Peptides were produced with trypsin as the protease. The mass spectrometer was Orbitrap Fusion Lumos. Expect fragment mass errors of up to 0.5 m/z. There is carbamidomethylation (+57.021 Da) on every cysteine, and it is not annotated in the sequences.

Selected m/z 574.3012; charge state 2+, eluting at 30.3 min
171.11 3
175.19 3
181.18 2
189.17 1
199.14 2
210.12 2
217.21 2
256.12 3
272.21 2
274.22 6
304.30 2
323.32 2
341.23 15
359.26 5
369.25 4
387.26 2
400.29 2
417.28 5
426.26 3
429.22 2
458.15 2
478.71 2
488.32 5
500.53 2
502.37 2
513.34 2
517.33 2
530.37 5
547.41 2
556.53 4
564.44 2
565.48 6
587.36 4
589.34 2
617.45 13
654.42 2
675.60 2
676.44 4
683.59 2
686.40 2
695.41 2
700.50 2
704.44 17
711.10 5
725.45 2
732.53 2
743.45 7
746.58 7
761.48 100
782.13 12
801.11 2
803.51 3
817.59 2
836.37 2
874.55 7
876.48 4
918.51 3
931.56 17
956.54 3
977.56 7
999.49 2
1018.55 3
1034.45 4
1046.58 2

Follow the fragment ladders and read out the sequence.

The precursor at m/z 574.3012, charge 2+, has a neutral mass of 1146.588 Da.

From a start of water plus a proton (19.018), the y ions read from the C-terminal end:
y1 175.19: +156.17 = R
y2 304.30: +129.11 = E
y3 417.28: +112.98 = L/I
y4 530.37: +113.09 = L/I
y5 617.45: +87.08 = S
y6 704.44: +86.99 = S
y7 761.48: +57.04 = G
y8 874.55: +113.07 = L/I
y9 931.56: +57.01 = G
y10 1018.55: +86.99 = S
MH+ minus the last y ion: 129.05 = E

Answer: the peptide is ESGIGSSLLER, with calculated mass 1146.588 Da. These steps cannot tell L from I.

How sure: confident
Peaks accounted for: y_1 175.19, y_2 304.30, y_3 417.28, y_4 530.37, y_5 617.45, y_6 704.44, y_7 761.48, y_8 874.55, y_9 931.56, y_10 1018.55, b_3 274.22, y_6-H2O 686.40, y_7-H2O 743.45, b_2-H2O 199.14, b_3-H2O 256.12, b_4-H2O 369.25, b_5-H2O 426.26, b_10-NH3 956.54, a_4 359.26, parent-H2O^2 565.48